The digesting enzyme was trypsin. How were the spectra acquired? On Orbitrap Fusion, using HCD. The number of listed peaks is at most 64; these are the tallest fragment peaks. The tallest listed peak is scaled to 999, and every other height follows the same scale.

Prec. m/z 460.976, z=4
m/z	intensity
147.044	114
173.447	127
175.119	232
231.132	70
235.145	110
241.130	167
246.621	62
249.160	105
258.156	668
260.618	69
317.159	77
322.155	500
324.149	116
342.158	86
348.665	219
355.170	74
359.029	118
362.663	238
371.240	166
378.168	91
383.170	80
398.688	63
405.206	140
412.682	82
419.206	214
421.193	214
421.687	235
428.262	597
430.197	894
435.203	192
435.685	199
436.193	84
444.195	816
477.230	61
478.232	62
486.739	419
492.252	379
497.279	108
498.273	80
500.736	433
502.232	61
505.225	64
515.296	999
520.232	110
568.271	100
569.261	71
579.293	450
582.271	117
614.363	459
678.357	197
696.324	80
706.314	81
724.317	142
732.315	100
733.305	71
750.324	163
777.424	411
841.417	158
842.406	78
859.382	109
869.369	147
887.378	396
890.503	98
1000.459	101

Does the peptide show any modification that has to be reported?
Yes. Modification entry: oxidation on M15.

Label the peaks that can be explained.
175.119 y1; 322.155 y2; 492.252 y4; 579.293 y5; 678.357 y6; 841.417 y7; 505.225 b4; 750.324 b7; 887.378 b8; 444.195 b8++; 1000.459 b9; 500.736 b9++; 582.271 b10++; 258.156 y2-CH4SO; 371.240 y3-CH4SO; 428.262 y4-CH4SO; 515.296 y5-CH4SO; 614.363 y6-CH4SO; 777.424 y7-CH4SO; 732.315 b7-H2O; 869.369 b8-H2O; 859.382 a8; 342.158 int GFH; 383.170 int HGTS

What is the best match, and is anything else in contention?
1. YGFHGTSHLYVSGIM(ox)R (confidence 99%)

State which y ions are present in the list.
y1, y2, y4, y5, y6 and y7.